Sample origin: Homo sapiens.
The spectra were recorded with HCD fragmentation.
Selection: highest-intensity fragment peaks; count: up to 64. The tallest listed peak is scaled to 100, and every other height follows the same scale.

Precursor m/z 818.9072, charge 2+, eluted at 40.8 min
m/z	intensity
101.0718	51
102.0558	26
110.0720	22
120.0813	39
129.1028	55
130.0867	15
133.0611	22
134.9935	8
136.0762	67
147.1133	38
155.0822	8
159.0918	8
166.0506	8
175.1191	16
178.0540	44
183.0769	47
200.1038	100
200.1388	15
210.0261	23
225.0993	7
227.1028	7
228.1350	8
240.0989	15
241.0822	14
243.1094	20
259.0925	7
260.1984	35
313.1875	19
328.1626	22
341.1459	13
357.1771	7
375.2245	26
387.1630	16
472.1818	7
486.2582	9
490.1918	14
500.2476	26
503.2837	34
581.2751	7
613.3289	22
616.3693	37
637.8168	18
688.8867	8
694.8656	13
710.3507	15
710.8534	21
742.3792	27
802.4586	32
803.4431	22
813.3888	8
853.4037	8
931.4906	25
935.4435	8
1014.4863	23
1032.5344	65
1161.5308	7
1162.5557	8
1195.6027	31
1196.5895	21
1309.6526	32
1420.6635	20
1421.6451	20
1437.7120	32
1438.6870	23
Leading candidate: AQQNYTEWLQDLK
Estimated confidence: very high, 99%
From protein: Ribosome-binding protein 1 (RRBP1, Q9P2E9); Residues: 1078-1090; Taxon: Homo sapiens; Order not shown by the fragments: A1-Q2, E7-W8
What each peak is:
| m/z | ion |
|---|---|
| 101.07 | immonium Q |
| 102.06 | immonium E |
| 129.10 | y(1)-H2O |
| 130.09 | y(1)-NH3 |
| 136.08 | immonium Y |
| 147.11 | y(1) |
| 159.09 | immonium W |
| 183.08 | b(2)-NH3 |
| 200.10 | b(2) |
| 243.11 | QN internal |
| 260.20 | y(2) |
| 328.16 | b(3) |
| 357.18 | LQD internal |
| 375.22 | y(3) |
| 486.26 | y(4)-NH3 |
| 503.28 | y(4) |
| 616.37 | y(5) |
| 710.35 | y(11)-H2O 2+ |
| 710.85 | y(11)-H2O 2+ isotope |
| 931.49 | y(7) |
| 1032.53 | y(8) |
| 1195.60 | y(9) |
| 1309.65 | y(10) |
| 1437.71 | y(11) |